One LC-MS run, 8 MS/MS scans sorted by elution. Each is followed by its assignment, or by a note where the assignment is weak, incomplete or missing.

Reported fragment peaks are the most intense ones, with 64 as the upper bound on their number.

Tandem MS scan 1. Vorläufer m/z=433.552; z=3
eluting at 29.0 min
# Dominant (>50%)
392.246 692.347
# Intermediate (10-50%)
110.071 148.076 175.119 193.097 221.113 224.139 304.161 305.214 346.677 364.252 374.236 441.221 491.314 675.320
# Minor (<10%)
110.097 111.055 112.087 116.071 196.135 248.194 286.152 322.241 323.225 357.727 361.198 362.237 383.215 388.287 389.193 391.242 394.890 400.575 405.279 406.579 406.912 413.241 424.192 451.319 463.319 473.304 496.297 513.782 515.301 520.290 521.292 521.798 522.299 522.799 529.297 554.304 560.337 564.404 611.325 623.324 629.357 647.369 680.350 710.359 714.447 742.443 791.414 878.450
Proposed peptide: [TMTpro]-SVSS[Phospho]LHER
Match confidence: 75%
Other possibilities: [TMTpro]-SVS[Phospho]SLHER 25%
Assigned peaks (top candidate):
110.071,H immonium
112.087,R-NH3 immonium
175.119,y1
221.113,y3++
286.152,y2-H2O
304.161,y2
305.214,whole tag
364.252,a1
392.246,b1
424.192,y3-NH3
441.221,y3
463.319,a2
473.304,b2-H2O
491.314,b2
513.782,b7-H3PO4++
554.304,y4
560.337,b3-H2O
623.324,y5-H3PO4
647.369,b4-H3PO4
710.359,y6-H3PO4

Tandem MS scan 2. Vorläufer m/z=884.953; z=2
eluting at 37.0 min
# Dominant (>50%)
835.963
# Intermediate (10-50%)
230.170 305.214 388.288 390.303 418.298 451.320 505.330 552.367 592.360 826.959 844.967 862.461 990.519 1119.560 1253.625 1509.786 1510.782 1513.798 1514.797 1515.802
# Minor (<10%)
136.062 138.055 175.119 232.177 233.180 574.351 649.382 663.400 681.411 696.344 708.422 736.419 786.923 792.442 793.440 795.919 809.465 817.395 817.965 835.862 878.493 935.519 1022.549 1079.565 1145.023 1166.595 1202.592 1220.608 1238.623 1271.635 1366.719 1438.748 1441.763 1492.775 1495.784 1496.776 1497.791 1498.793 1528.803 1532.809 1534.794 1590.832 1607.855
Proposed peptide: [TMTpro]-LSSGSGS[Phospho]QETK[TMTpro]
Match confidence: 99%
Assigned peaks:
305.214,whole tag
390.303,a1
418.298,b1
451.320,y1
505.330,b2
552.367,y2
574.351,b3-H2O
592.360,b3
649.382,b4
663.400,y3-H2O
681.411,y3
708.422,a5
736.419,b5
792.442,y4-NH3
793.440,b6
809.465,y4
835.963,prec-H3PO4++
862.461,b7-H3PO4
878.493,y5-H3PO4
935.519,y6-H3PO4
990.519,b8-H3PO4
1022.549,y7-H3PO4
1079.565,y8-H3PO4
1119.560,b9-H3PO4
1166.595,y9-H3PO4
1220.608,b10-H3PO4
1253.625,y10-H3PO4

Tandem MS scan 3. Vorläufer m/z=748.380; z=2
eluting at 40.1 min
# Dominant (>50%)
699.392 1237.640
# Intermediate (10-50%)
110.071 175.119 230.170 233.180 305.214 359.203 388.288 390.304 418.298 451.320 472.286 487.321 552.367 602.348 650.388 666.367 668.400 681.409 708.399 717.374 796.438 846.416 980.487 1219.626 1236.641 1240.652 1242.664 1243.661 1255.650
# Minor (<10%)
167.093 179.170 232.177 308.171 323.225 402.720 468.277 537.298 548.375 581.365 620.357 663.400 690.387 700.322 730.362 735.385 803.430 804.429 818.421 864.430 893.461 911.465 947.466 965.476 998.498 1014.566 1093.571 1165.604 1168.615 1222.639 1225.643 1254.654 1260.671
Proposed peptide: [TMTpro]-LS[Phospho]DDETK[TMTpro]
Match confidence: 99%
Assigned peaks:
305.214,whole tag
390.304,a1
418.298,b1
451.320,y1
487.321,b2-H3PO4
552.367,y2
602.348,b3-H3PO4
663.400,y3-H2O
681.409,y3
699.392,prec-H3PO4++
700.322,b3
717.374,b4-H3PO4
796.438,y4
846.416,b5-H3PO4
893.461,y5-H2O
911.465,y5
947.466,b6-H3PO4
980.487,y6-H3PO4

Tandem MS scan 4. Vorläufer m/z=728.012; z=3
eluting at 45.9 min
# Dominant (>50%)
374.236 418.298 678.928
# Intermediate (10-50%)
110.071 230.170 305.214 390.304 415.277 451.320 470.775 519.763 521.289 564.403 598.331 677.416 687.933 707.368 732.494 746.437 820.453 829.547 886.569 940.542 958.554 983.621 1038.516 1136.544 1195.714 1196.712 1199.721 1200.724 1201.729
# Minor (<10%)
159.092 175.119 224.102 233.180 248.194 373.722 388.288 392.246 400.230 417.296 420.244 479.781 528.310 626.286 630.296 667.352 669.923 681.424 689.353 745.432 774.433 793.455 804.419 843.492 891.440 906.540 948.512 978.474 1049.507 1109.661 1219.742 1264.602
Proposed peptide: [TMTpro]-DTWLQSASSHS[Phospho]PTPQR
Match confidence: 98%
Assigned peaks:
110.071,H immonium
159.092,W immonium
175.119,y1
305.214,whole tag
392.246,a1
400.230,y3
420.244,b1
521.289,b2
598.331,y5
667.352,y6-H3PO4
689.353,b3-H2O
707.368,b3
804.419,y7-H3PO4
820.453,b4
891.440,y8-H3PO4
948.512,b5
978.474,y9-H3PO4
1049.507,y10-H3PO4
1136.544,y11-H3PO4
1264.602,y12-H3PO4

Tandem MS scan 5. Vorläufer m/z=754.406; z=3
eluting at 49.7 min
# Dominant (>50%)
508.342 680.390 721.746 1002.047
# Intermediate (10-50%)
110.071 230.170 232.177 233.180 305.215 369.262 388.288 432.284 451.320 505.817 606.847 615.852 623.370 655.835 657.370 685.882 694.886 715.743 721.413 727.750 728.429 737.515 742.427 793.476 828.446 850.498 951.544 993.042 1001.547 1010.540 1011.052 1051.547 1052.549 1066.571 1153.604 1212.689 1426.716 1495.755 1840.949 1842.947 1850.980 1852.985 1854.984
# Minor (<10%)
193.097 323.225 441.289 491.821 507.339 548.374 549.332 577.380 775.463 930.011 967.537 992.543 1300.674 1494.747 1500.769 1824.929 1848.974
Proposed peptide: [TMTpro]-K[TMTpro]GS[Phospho]FSDTGLGDGK[TMTpro]
Match confidence: 99%
Assigned peaks:
305.215,whole tag
369.262,b1++
432.284,b3-H3PO4++
451.320,y1
505.817,b4-H3PO4++
508.342,y2
549.332,b5-H3PO4++
606.847,b6-H3PO4++
623.370,y3
655.835,b6++
657.370,b7-H3PO4++
680.390,y4
685.882,b8-H3PO4++
721.746,prec-H3PO4+++
737.515,b1
742.427,b9-H3PO4++
775.463,y5-H2O
793.476,y5
828.446,b11-H3PO4++
850.498,y6
951.544,y7
1066.571,y8
1153.604,y9
1212.689,b6-H3PO4
1300.674,y10
1426.716,y12-H3PO4

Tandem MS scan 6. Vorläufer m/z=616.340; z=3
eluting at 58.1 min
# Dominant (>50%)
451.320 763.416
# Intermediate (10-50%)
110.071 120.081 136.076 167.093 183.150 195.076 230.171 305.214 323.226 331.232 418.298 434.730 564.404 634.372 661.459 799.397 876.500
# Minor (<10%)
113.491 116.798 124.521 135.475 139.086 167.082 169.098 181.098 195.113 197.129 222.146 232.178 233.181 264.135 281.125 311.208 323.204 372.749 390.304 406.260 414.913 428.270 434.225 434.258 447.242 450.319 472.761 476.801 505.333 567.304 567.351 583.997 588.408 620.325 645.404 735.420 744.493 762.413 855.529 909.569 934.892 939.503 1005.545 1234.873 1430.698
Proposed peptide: [TMTpro]-ISEELET[Phospho]PIK[TMTpro]
Match confidence: 99%
Assigned peaks:
305.214,whole tag
331.232,y3++
372.749,y4-H3PO4++
390.304,a1
418.298,b1
451.320,y1
505.333,b2
564.404,y2
634.372,b3
661.459,y3
735.420,a4
744.493,y4-H3PO4
763.416,b4
876.500,b5
1005.545,b6

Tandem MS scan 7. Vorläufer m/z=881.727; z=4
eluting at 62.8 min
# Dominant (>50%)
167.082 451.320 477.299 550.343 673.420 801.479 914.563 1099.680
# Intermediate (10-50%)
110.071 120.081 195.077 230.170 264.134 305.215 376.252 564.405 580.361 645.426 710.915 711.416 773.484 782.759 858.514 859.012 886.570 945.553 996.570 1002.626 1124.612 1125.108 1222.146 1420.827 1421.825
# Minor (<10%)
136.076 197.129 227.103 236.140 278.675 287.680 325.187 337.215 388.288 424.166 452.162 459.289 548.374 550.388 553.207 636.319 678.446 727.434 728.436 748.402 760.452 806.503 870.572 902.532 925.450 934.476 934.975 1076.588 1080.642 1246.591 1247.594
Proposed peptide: [TMTpro]-ATPVQLPS[Phospho]PPC[Carbamidomethyl]TSSPVVPSHPPVQQVK[TMTpro] isolated at M+1
Match confidence: 95%
Assigned peaks:
110.071,H immonium
197.129,internal PV
305.215,whole tag
325.187,internal PVQ
376.252,b1
451.320,y1
459.289,b2-H2O
477.299,b2
550.343,y7++
550.388,y2
645.426,a4
673.420,b4
678.446,y3
710.915,y10++
711.416,y10++ isotope
760.452,y11++
773.484,a5
801.479,b5
806.503,y4
858.514,y13++
859.012,y13++ isotope
886.570,a6
914.563,b6
1002.626,y6
1080.642,b8-H3PO4
1099.680,y7
1124.612,y18++
1125.108,y18++ isotope
1420.827,y10
1421.825,y10 isotope

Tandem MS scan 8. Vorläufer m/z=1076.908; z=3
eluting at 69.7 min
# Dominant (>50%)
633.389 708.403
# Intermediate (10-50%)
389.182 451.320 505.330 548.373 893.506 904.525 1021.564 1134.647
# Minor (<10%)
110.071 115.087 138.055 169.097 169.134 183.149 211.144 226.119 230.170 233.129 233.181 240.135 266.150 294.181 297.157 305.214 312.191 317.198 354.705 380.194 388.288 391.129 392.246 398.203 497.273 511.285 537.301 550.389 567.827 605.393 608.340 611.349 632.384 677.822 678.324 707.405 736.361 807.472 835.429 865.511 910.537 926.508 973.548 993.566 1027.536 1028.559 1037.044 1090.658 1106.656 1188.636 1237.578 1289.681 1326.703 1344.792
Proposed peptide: [TMTpro]-SIQPYQIPITGPAAVTSQS[Phospho]PVPC[Carbamidomethyl]K[TMTpro] isolated at M+1
Match confidence: 95%
Assigned peaks:
169.097,internal PA
183.149,internal IP-CO
211.144,internal IP
226.119,internal QP
240.135,internal PAA
294.181,internal PVP
297.157,internal GPAA
305.214,whole tag
312.191,internal PIT
354.705,y3++
389.182,internal QPY
392.246,b1
451.320,y1
505.330,b2
537.301,internal PITGPA
605.393,a3
611.349,y2
633.389,b3
708.403,y3
807.472,y4
865.511,a5
893.506,b5
904.525,y5
973.548,y6-H3PO4
993.566,a6
1021.564,b6
1106.656,a7
1134.647,b7
1188.636,y8-H3PO4
1289.681,y9-H3PO4
1344.792,b9

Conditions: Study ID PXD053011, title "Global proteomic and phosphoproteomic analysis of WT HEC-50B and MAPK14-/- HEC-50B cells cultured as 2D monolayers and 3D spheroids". Organism: Homo sapiens. Sample conditions: strain: HEC-50B; material: cells; time: 12 days culture; extract: phosphopeptides (Fe-NTA enrichment); mixed conditions: wild type and MAPK14 knockout, 2D monolayer and 3D spheroid; fraction: 1. The protease here was trypsin. Acquisition details: instrument Orbitrap Exploris 480, fragmentation HCD.